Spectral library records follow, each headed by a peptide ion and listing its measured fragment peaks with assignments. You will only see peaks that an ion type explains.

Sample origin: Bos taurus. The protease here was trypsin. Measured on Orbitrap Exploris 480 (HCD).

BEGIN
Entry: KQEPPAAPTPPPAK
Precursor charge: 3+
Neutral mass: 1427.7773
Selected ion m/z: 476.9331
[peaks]
120.081[20] b2-H2O²⁺,
129.102[100] y1-H2O,
130.086[20] y1-NH3,
147.113[30] y1,
255.158[15] y5²⁺,
315.203[15] y3,
337.187[21] int PPAA,
412.255[50] y4,
483.257[33] b4,
509.308[99] y5,
651.346[45] b6,
707.412[15] y7,
722.383[34] b7
END
Estimated probability: 99%

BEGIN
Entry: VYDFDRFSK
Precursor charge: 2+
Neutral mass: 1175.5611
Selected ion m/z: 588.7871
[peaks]
120.081[18] imm. F,
129.102[22] y1-H2O,
130.086[14] y1-NH3,
136.076[100] imm. Y,
147.113[14] y1,
234.145[5] y2,
235.144[50] a2,
263.139[10] b2,
279.097[5] int YD,
457.722[7] y7²⁺,
534.226[5] int DFDR,
537.314[15] y4,
539.253[18] y8²⁺,
652.342[10] y5,
799.409[37] y6,
896.421[6] y7-H2O,
897.413[11] y7-NH3,
914.436[82] y7,
1030.458[5] b8,
1077.500[45] y8
END
Estimated probability: 99%

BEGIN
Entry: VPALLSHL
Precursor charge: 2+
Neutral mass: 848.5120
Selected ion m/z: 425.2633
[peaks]
110.071[53] imm. H,
141.102[57] int PA-CO,
169.097[56] int PA,
169.133[35] a2,
197.128[30] b2,
201.123[12] int LS,
225.098[25] int SH,
269.161[66] y2,
282.182[24] int PAL,
338.183[12] y3-H2O,
356.193[50] y3,
375.729[100] y7²⁺,
469.278[31] y4,
482.297[13] int PALLS,
582.361[48] y5,
619.360[12] int PALLSH,
653.399[78] y6,
750.451[17] y7
END
Estimated probability: 99%

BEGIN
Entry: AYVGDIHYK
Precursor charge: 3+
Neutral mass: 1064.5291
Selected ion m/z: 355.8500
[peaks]
110.071[21] imm. H,
129.102[12] y1-H2O,
130.086[5] y1-NH3,
136.076[100] imm. Y,
147.113[8] y1,
157.097[6] int VG,
207.113[34] a2,
235.107[6] b2,
251.150[5] int IH,
301.130[5] int HY,
310.176[7] y2,
366.687[5] y6²⁺,
423.198[10] int GDIH,
447.235[11] y3,
560.318[9] y4,
675.343[4] y5,
732.367[25] y6
END
Estimated probability: 99%